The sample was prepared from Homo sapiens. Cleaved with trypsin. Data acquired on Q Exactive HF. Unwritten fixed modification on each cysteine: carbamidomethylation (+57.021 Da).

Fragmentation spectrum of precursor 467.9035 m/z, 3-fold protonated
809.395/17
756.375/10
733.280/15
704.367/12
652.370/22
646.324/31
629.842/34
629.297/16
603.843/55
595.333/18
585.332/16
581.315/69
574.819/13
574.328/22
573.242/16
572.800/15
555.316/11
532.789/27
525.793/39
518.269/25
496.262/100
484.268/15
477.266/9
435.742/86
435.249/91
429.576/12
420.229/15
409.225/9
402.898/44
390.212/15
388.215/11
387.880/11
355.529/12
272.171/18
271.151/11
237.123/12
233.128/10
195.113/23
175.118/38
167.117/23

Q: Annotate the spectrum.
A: 175.118: y1; 271.151: b3; 390.212: y3; 496.262: b6; 518.269: y4; 629.297: y5-NH3; 646.324: y5; 756.375: b8; 809.395: y6

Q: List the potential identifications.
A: {"RGGPAGPYQQSQR": "99%"}

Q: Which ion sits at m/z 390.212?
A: The identity of the m/z 390.212 peak is y3: the last 3 residues (SQR), charge 1+.

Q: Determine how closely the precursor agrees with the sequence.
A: theoretical_mz=467.9042; error=-1.6 ppm.